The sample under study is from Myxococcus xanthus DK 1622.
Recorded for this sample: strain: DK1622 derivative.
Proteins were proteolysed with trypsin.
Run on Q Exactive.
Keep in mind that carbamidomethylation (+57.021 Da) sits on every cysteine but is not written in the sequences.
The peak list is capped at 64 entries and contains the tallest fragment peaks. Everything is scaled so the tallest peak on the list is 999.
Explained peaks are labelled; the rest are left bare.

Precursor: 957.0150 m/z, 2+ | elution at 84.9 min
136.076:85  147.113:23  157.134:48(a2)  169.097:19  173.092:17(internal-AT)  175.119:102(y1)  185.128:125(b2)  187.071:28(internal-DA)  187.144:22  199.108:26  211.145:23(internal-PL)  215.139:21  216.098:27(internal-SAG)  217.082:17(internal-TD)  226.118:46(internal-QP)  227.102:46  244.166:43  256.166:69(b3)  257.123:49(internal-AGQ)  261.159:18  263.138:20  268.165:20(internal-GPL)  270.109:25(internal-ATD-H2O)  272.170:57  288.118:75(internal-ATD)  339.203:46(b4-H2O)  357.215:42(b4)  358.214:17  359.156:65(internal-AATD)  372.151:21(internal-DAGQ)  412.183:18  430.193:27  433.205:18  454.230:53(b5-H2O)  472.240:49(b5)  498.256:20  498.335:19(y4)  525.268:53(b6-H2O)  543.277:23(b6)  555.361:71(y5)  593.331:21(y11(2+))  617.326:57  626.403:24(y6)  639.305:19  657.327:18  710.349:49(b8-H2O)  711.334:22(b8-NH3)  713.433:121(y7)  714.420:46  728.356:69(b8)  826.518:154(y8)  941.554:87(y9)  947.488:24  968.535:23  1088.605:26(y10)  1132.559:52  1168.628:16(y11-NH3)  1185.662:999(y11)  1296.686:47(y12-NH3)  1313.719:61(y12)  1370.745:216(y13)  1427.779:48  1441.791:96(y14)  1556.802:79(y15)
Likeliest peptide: LAATDAGQPFDLSAGPLLR
Posterior probability: 99%
Modified residues: none
Calculated monoisotopic mass: 1912.0054 Da
Precursor error: +5.2 ppm
Explained intensity: 81%
Species: Myxococcus xanthus